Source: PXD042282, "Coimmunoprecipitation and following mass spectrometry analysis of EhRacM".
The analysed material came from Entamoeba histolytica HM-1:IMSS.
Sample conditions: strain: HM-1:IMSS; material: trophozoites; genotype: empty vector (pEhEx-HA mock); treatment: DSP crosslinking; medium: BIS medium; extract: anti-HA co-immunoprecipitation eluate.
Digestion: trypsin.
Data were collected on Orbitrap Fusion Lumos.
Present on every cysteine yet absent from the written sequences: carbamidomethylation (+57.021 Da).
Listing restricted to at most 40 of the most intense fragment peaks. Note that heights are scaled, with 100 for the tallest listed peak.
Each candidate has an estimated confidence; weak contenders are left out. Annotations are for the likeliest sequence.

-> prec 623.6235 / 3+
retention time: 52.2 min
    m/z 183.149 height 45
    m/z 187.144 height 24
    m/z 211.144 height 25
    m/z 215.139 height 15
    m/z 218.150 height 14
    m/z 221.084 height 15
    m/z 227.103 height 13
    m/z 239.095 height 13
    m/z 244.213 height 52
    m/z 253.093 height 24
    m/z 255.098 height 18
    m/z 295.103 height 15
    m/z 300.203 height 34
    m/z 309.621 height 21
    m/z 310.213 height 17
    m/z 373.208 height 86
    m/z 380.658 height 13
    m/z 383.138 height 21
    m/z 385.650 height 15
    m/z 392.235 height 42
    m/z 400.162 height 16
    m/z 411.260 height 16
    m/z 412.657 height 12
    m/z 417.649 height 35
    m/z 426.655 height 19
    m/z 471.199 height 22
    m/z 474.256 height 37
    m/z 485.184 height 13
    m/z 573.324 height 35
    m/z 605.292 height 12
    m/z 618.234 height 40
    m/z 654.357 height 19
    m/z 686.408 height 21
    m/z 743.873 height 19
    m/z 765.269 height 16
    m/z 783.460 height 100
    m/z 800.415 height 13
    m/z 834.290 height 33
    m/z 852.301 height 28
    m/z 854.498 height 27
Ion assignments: 373.208 y3 +PEK, 474.256 y4 +T, 573.324 y5 +V, 686.408 y6 +I, 783.460 y7 +P, 392.235 y7++, 854.498 y8 +A, 253.093 b2 +DH, 400.162 b3 +F, 471.199 b4 +A, 618.234 b5 +M[Oxidation], 309.621 b5++, 765.269 b6 +M[Oxidation], 383.138 b6++, 852.301 b7 +S, 426.655 b7++, 834.290 b7-H2O, 417.649 b7-H2O++, 183.149 internal-PI-CO, 211.144 internal-PI, 227.103 internal-PE, 310.213 internal-PIV, 411.260 internal-PIVT
Candidates, best first:
* DHFAM[Oxidation]M[Oxidation]SYAPIVTPEK (0.99)
PTMs: oxidation on M5 and oxidation on M6
Error: +0.1 ppm
Share of listed intensity explained: 70%
Cleavages seen: 12 of 15
Precursor neutral mass: 1867.849 Da
Stretches of unproven order: D1-H2, P14-K16